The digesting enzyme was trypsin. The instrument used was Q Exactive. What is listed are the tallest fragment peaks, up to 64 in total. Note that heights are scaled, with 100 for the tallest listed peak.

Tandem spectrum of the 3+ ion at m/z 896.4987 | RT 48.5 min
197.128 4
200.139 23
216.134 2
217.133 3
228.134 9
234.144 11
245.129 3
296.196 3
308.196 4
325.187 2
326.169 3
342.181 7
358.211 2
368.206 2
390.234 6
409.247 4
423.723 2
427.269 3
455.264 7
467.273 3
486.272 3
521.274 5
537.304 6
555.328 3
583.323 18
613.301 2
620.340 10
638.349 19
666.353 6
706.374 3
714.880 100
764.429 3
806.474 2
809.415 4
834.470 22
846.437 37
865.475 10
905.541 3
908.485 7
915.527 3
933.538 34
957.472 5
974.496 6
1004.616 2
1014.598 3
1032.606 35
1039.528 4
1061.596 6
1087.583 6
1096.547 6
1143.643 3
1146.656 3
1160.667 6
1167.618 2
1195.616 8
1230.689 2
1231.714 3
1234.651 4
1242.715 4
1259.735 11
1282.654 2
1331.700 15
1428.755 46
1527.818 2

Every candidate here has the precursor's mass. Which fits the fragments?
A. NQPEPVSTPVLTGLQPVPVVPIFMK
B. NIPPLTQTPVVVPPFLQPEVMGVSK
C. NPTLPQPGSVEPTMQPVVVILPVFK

Which one? B, NIPPLTQTPVVVPPFLQPEVMGVSK.

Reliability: very strong
Peak assignments: 714.88 (y13++); 1428.76 (y13+); 846.44 (y8+); 200.14 (a2+); 638.35 (int(PPLTQT)); 583.32 (int(PPFLQ)); 1331.70 (y12+); 234.14 (y2+); 1259.74 (b12+); 865.48 (b8+); 620.34 (y6+); 228.13 (b2+); 455.26 (int(PPFL)); 342.18 (int(PPF)); 1160.67 (b11+); 666.35 (y12++); 1061.60 (b10+); 974.50 (y9+); 1087.58 (y10+); 537.30 (int(PPLTQ)); 390.23 (y4+); 957.47 (y9-NH3+); 521.27 (y5+); 1234.65 (y11+); 308.20 (int(IPP)); 1242.72 (b12-NH3+); 409.25 (int(PPLT)); 197.13 (int(PV)); 245.13 (int(PF)); 296.20 (int(PVV)); 764.43 (b7+); 486.27 (int(PFLQ)); 706.37 (y13-NH3++); 217.13 (int(PF-CO)); 1143.64 (b11-NH3+); 326.17 (int(PEV)); 613.30 (int(PEVMGV)); 216.13 (y2-H2O+); 1230.69 (y23++); 325.19 (b3+); 423.72 (y8++); 358.21 (int(PFL)); 1527.82 (y14+)